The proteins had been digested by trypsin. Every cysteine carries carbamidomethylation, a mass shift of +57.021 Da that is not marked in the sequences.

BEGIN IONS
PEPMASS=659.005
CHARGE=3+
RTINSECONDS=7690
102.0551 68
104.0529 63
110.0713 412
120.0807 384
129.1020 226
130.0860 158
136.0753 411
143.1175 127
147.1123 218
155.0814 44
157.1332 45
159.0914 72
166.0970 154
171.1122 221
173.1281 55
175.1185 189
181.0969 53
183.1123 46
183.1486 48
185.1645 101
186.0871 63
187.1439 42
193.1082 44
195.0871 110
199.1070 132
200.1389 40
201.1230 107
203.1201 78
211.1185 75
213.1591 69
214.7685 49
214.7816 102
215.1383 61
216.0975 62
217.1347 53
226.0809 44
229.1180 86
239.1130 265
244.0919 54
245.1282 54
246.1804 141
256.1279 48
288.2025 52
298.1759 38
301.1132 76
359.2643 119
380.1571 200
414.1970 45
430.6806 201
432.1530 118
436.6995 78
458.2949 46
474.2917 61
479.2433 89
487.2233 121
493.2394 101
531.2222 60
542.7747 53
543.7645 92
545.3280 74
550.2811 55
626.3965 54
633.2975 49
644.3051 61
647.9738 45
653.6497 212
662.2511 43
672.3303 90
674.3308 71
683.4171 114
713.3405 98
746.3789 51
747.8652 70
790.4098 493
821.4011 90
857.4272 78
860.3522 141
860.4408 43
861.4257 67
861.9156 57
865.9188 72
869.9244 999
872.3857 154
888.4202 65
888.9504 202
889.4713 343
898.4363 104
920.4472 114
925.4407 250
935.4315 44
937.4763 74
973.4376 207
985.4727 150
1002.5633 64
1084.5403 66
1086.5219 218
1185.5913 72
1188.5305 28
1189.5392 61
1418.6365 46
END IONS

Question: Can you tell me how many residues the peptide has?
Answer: It contains 18 residues.

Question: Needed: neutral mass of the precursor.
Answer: The expression (m/z − 1.00728) × 3 evaluates to 1973.993 Da.

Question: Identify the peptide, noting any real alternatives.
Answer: TPGMSRDDLLVMNADIVK
Estimated confidence: almost certain, 99%
Other candidates: nothing close

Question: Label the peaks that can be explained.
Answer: y1 at 147.1123, y2 at 246.1804, y3 at 359.2643, y4 at 474.2917, y5 at 545.3280, y7 at 790.4098, y8 at 889.4713, y9 at 1002.5633, y15²⁺ at 860.4408, y16²⁺ at 888.9504, y17²⁺ at 937.4763, b2 at 199.1070, b3 at 256.1279, b8 at 860.3522, b8²⁺ at 430.6806, b9 at 973.4376, b9²⁺ at 487.2233, b10 at 1086.5219, b10²⁺ at 543.7645, b11 at 1185.5913, y1-H2O at 129.1020, y1-NH3 at 130.0860, b2-H2O at 181.0969, a2 at 171.1122, internal-NAD at 301.1132, internal-NADI at 414.1970, internal-MNAD at 432.1530, imm(M) at 104.0529

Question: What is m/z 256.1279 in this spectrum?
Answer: For m/z 256.1279, the assignment is b3: the first 3 residues (TPG), charge 1+.

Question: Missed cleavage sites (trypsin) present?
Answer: 1 found, after R6.

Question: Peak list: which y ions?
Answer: y1, y2, y3, y4, y5, y7, y8, y9, y15, y16 and y17.

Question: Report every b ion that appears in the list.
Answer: b2, b3, b8, b9, b10 and b11.